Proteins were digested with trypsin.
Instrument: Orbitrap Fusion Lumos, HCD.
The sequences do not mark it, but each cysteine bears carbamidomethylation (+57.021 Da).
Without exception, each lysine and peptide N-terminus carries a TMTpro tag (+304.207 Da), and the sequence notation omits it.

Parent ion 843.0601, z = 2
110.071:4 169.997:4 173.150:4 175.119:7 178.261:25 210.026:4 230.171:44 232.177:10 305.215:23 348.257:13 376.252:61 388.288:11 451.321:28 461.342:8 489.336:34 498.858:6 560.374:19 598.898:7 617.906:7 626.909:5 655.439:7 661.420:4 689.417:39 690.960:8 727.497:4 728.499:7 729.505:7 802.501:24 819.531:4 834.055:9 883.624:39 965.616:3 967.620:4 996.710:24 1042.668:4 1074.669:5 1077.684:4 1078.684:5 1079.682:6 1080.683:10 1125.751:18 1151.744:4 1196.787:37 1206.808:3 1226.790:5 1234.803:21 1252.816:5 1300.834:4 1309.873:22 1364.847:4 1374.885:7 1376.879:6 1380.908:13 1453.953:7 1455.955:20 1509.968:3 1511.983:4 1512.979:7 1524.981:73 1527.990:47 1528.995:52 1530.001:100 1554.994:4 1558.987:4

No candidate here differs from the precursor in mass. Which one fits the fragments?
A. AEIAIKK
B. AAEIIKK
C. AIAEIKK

AIAEIKK, choice C.

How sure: confident, 98%
Peak annotations: 451.32 [y1] | 883.62 [y2] | 996.71 [y3] | 1125.75 [y4] | 1196.79 [y5] | 598.90 [y5(2+)] | 1309.87 [y6] | 655.44 [y6(2+)] | 376.25 [b1] | 489.34 [b2] | 560.37 [b3] | 689.42 [b4] | 802.50 [b5] | 1234.80 [b6] | 617.91 [b6(2+)] | 348.26 [a1] | 461.34 [a2] | 661.42 [a4] | 1206.81 [a6] | 834.06 [prec-H2O(2+)] | 305.22 [intact tag]